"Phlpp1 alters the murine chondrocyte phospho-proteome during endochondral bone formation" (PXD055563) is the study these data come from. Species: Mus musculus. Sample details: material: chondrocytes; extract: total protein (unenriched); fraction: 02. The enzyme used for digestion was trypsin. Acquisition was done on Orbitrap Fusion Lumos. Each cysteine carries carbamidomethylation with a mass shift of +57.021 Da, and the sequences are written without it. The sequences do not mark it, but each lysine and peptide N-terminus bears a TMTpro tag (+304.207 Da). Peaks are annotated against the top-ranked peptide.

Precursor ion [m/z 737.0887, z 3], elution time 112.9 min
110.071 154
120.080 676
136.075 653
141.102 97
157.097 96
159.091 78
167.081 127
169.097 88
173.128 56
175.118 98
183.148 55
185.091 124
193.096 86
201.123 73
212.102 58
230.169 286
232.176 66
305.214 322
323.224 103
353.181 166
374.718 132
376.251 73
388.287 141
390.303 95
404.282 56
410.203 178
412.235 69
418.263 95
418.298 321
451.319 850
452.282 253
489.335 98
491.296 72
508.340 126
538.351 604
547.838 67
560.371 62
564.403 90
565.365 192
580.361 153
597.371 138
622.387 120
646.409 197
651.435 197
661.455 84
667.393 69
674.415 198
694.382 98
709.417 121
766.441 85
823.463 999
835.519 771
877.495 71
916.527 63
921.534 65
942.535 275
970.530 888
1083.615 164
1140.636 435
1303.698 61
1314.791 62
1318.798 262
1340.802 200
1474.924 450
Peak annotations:
imm. F: 120.080
imm. Y: 136.075
int AP-CO: 141.102
int PS-CO: 157.097
int PS-H2O: 167.081
int AP: 169.097
int SL-CO: 173.128
int PS: 185.091
int SL: 201.123
whole tag: 305.214
y5++: 418.263
y1: 451.319
b1: 452.282
y2: 538.351
b2: 565.365
b3: 622.387
y3: 651.435
b4: 709.417
b5: 766.441
b6: 823.463
y5: 835.519
a7: 942.535
b7: 970.530
b8: 1083.615
b9: 1140.636
b10: 1303.698
ID: FLGSGGFIGYAPSLSK
Reliability: high, 99%
Runners-up: none
Modifications: only the fixed ones
Chemical formula: C92[13C]14H163N19[15N]4O27
Theoretical neutral mass: 2208.2440 Da
Matched intensity: 64%
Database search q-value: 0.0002
Order taken from the database: P12-S13